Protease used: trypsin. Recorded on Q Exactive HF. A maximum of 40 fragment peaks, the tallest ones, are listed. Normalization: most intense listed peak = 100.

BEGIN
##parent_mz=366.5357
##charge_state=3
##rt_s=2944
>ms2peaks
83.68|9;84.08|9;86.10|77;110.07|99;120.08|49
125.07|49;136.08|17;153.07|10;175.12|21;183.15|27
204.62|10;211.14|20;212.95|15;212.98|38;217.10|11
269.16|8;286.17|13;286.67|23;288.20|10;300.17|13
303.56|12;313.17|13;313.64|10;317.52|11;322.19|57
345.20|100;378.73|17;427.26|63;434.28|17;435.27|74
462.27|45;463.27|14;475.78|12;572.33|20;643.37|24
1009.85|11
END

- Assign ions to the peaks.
  y1 +R at 175.12, y2 +F at 322.19, y3 +I at 435.27, y4 +H at 572.33, y4^2 at 286.67, y5 +A at 643.37, y6^2 +L at 378.73, y7^2 +P at 427.26, y8^2 +P at 475.78, y8^3 at 317.52, b5-CH4SO at 462.27, a2 at 217.10, precursor-CH4SO^3 at 345.20, int PL-CO at 183.15, int PL at 211.14, imm(L/I) at 86.10, imm(H) at 110.07, imm(F) at 120.08

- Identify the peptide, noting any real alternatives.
  1. M(ox)PPLAHIFR	secure, 99%